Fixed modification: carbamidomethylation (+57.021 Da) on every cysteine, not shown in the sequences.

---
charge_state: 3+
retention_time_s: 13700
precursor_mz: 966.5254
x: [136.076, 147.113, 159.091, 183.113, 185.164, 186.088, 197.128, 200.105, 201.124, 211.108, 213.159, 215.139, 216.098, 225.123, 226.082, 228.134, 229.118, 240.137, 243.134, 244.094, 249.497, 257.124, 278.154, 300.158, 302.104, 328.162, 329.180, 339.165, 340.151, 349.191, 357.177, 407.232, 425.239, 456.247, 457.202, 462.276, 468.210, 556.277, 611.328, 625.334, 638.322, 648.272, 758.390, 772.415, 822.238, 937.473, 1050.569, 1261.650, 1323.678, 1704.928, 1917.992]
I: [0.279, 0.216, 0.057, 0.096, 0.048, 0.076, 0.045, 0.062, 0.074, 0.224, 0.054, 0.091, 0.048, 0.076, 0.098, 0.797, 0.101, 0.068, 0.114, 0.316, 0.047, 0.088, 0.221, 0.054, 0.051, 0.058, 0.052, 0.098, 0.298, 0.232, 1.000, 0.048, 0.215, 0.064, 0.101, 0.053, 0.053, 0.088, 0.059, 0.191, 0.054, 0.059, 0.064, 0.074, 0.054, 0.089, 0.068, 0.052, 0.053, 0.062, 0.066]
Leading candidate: LNEIVEAANAVISHIDQTALAVYIAMK
Confidence: high, 90%
Theoretical neutral mass: 2896.5368 Da | Intensity explained: 78% | Cleavages seen: 7 of 26 | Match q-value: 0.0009 | From protein: Tripeptidyl-peptidase 2 (TPP2, A0ABI7WPX7) | Location: 1086-1112 | Protein's organism: Felis catus | Residues whose order the peaks leave open: L1-N2, I4-V22
Peak assignments: 136.076 Y immonium; 147.113 y1; 183.113 internal IS-18; 185.164 internal IV-28; 186.088 internal AN; 201.124 internal IS; 211.108 b2-17; 213.159 internal IV; 215.139 internal EI-28; 216.098 internal NE-28; 225.123 internal EI-18; 226.082 internal NE-18; 228.134 b2; 229.118 internal VE; 243.134 internal EI; 244.094 internal NE; 257.124 internal AAN; 278.154 y2; 300.158 internal VEA; 328.162 internal AANA; 329.180 a3; 339.165 b3-18; 340.151 b3-17; 349.191 y3; 357.177 b3; 456.247 internal NEIV; 462.276 y4; 625.334 y5; 937.473 b9-17

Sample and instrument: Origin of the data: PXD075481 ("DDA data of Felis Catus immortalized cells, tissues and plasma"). The analysed material came from Felis catus. Recorded for this sample: material: brain tissue; health: healthy. Digested with trypsin. The spectra come from Q Exactive HF, and fragmentation was by HCD.